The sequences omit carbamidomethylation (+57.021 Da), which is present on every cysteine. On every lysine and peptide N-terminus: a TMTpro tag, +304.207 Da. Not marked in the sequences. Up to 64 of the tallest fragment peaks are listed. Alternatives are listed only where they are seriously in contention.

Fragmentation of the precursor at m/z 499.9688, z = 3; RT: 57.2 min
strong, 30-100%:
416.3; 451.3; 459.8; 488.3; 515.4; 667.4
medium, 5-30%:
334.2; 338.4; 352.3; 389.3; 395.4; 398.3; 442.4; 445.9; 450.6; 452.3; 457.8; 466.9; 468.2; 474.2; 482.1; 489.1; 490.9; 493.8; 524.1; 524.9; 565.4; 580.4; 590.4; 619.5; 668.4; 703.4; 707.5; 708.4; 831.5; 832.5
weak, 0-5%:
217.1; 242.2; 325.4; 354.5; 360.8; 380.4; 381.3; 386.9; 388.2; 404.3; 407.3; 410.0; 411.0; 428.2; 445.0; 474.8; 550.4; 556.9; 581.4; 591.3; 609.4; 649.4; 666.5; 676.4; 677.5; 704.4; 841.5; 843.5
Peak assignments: 451.3 y(1), 459.8 b(5) 2+, 515.4 b(6)-H2O 2+, 416.3 b(4) 2+, 667.4 y(3), 580.4 y(2), 352.3 b(3) 2+, 334.2 y(3) 2+, 524.1 b(6) 2+, 703.4 b(3), 831.5 b(4), 590.4 b(2), 398.3 y(4) 2+, 389.3 y(4)-H2O 2+, 452.3 y(1) isotope, 832.5 b(4) isotope, 668.4 y(3) isotope, 404.3 b(1), 581.4 y(2) isotope, 704.4 b(3) isotope, 649.4 y(3)-H2O, 591.3 b(2) isotope
Peptide: VWLQSEK [99%]
Chemical formula: C57[13C]14H114N12[15N]4O18 | Monoisotopic mass: 1496.8848 Da | Share of listed intensity explained: 56% | Protein: Endoplasmic reticulum aminopeptidase 1 (ERAP1, Q9NZ08) | Species: Homo sapiens | Measured neutral mass: 1496.885 Da

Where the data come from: Taxonomy: Homo sapiens. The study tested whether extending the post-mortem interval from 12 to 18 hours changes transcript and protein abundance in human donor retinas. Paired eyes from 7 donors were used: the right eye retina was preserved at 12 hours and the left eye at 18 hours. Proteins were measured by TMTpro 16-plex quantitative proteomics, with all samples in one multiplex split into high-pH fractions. Retina punches were lysed in SDS/TEAB by bead beating and sonication, then S-Trap trypsin digested and TMTpro 16-plex labelled. The mixture was split into 20 online high-pH fractions, then run on low-pH 140-min RP LC on an Orbitrap Eclipse with SPS-MS3. The sample: material: retina (macular punch inferior to fovea); mixed in multiplex: post-mortem interval 12 h and 18 h, 7 donors; fraction: high pH fraction 33% acetonitrile. The digesting enzyme was trypsin. Peptides were fragmented with CID and the spectra were recorded on Orbitrap Eclipse. Fragment m/z values are accurate only to about 0.5.